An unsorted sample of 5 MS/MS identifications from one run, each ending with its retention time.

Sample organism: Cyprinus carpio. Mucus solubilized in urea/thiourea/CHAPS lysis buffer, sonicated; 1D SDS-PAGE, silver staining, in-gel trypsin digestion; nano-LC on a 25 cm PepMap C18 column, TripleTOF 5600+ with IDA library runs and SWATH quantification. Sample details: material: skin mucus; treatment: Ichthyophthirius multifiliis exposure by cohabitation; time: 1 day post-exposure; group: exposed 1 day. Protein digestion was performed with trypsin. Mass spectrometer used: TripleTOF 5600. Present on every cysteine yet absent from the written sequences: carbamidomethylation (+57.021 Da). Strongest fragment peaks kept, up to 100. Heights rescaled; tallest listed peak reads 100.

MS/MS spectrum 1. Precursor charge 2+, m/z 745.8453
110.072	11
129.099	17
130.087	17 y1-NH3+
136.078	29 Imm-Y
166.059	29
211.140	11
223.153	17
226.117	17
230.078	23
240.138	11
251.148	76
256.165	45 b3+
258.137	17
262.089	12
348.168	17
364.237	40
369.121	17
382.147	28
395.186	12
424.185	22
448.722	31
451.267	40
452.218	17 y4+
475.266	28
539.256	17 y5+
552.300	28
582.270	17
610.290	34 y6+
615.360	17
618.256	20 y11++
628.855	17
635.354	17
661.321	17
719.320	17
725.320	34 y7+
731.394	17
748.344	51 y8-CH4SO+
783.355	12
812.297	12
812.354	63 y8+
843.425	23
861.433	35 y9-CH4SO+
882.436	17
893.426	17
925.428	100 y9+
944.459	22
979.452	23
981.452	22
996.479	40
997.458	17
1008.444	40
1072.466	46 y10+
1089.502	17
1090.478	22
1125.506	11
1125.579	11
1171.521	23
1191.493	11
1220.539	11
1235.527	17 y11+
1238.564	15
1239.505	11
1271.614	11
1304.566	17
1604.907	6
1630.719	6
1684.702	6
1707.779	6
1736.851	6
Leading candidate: AALYM(ox)ISDASGTM(ox)K
Confidence: 99%
RT (min): 29.6

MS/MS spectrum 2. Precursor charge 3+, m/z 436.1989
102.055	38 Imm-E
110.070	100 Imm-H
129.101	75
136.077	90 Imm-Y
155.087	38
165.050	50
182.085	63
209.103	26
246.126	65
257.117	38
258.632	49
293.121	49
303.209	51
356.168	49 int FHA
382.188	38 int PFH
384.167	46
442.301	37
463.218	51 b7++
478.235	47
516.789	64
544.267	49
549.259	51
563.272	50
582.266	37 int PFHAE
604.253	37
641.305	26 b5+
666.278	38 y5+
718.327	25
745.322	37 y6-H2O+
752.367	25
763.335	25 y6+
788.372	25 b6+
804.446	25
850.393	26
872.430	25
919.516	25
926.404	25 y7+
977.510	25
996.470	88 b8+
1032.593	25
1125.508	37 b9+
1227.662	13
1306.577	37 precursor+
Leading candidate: HKDYPFHAEY
Confidence: 99%
RT (min): 20.3

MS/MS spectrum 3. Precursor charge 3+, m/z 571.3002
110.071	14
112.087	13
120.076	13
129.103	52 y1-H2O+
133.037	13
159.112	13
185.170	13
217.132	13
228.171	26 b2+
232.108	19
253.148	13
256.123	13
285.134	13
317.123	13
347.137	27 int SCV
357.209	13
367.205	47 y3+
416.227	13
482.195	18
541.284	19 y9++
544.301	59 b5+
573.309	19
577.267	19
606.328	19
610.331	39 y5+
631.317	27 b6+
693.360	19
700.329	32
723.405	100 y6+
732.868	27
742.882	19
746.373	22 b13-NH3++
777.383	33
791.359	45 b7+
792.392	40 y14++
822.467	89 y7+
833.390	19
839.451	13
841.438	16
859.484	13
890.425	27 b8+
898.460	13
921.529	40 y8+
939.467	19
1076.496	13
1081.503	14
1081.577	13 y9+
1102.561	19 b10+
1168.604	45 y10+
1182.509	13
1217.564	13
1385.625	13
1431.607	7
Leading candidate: KVVGCSCVVIKDYGK
Confidence: 99%
RT (min): 21.9

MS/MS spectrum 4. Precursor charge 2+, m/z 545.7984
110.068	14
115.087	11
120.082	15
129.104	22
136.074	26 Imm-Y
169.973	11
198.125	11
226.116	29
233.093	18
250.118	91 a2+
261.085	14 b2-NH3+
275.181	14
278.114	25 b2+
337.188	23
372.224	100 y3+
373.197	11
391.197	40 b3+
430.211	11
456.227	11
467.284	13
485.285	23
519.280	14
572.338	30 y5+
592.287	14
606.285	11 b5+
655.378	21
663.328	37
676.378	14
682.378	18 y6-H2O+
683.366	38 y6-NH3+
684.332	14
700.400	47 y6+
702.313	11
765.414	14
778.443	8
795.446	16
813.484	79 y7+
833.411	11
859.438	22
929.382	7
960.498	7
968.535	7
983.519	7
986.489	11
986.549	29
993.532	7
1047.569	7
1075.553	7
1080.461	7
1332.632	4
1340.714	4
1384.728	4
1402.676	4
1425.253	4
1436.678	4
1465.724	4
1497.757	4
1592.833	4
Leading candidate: NYLQSLPQK
Confidence: 99%
RT (min): 26.3

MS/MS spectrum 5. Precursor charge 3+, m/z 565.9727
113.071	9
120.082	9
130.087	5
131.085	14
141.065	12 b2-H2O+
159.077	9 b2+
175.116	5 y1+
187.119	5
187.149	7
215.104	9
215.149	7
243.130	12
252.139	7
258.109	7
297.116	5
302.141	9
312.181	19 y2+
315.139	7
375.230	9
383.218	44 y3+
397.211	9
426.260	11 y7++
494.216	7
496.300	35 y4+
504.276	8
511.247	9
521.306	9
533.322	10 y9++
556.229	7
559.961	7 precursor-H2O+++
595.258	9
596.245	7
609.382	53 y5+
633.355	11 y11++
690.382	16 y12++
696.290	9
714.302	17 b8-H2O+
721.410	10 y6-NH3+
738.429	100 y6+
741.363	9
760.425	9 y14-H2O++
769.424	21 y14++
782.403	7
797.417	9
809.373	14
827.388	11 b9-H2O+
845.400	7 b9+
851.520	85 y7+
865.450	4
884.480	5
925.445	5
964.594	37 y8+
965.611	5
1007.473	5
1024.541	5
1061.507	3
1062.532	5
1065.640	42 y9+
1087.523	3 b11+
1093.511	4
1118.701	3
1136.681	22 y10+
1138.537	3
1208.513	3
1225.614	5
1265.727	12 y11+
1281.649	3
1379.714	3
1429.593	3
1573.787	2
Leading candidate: GTGTNEATIIEILAHR
Confidence: 99%
RT (min): 64.2